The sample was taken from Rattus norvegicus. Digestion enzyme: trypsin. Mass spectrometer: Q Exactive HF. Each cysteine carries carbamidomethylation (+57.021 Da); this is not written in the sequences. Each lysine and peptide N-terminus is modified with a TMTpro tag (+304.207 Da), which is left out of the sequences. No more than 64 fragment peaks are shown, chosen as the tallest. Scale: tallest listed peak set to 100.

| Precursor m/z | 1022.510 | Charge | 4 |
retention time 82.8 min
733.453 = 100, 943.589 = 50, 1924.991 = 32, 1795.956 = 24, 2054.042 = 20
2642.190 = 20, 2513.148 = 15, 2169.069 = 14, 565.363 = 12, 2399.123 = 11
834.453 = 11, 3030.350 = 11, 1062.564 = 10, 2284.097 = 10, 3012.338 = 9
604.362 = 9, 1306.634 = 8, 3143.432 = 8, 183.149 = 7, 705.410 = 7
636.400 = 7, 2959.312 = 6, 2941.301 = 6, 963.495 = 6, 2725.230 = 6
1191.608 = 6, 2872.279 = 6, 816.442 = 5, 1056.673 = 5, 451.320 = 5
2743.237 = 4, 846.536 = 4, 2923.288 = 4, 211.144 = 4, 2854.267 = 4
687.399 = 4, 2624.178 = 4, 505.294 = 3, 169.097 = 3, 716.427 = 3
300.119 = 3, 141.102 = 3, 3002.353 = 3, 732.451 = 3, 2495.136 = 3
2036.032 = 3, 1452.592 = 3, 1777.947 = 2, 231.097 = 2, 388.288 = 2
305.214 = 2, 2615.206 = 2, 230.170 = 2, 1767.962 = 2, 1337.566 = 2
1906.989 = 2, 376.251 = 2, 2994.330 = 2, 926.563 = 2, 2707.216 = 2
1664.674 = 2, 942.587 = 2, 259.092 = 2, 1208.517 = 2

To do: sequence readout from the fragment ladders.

The neutral mass of the precursor (m/z 1022.510, 4+) is 4086.011 Da.

For the y series, read from the C-terminus and start from water plus a proton (19.018):
y1 451.320: +432.302 = K(+304.21)
y2 565.363: +114.043 = N
y3 636.400: +71.037 = A
y4 733.453: +97.053 = P
y5 846.536: +113.083 = L/I
y6 943.589: +97.053 = P
y7 1056.673: +113.084 = L/I
Step from the final y ion to the whole peptide (MH+): 3030.35 = an unread stretch

From a start of one proton (1.007), the b ions read from the N-terminal end:
b1 376.251: +375.244 = A with the terminal +304.21
b2 505.294: +129.043 = E
b3 604.362: +99.068 = V
b4 705.410: +101.048 = T
b5 834.453: +129.043 = E
b6 963.495: +129.042 = E
b7 1062.564: +99.069 = V
b8 1191.608: +129.044 = E
b9 1306.634: +115.026 = D
b11 1795.956: +489.322 = possibly G + K(+304.21) (order not shown)
b12 1924.991: +129.035 = E
b13 2054.042: +129.051 = E
b14 2169.069: +115.027 = D
b15 2284.097: +115.028 = D
b16 2399.123: +115.026 = D

The complement of y 1056.673 lies 632.23 from b 2399.123: an unread stretch

These steps get as far as AEVTEEVED<gap 489.322>EEDDD<gap 632.23>LPLPANK, leaving the gaps open. Read L as L or I.

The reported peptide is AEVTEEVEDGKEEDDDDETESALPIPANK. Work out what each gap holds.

The gap of 489.322 is GK(tmtpro), calculated 489.324.
The gap of 632.23 is DETESA, calculated 632.229.
Calculated mass 4086.011 Da; observed 4086.011 Da.

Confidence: 0.99
Annotated peaks: 141.102: PA-CO internal | 169.097: PA internal | 183.149: LP-CO internal | 211.144: LP internal | 231.097: TE internal | 259.092: EE internal | 305.214: intact tag | 376.251: b1 | 451.320: y1 | 505.294: b2 | 565.363: y2 | 604.362: b3 | 636.400: y3 | 687.399: b4-H2O | 705.410: b4 | 716.427: y4-NH3 | 733.453: y4 | 816.442: b5-H2O | 834.453: b5 | 846.536: y5 | 926.563: y6-NH3 | 943.589: y6 | 963.495: b6 | 1056.673: y7 | 1062.564: b7 | 1191.608: b8 | 1306.634: b9 | 1767.962: a11 | 1777.947: b11-H2O | 1795.956: b11 | 1906.989: b12-H2O | 1924.991: b12 | 2036.032: b13-H2O | 2054.042: b13 | 2169.069: b14 | 2284.097: b15 | 2399.123: b16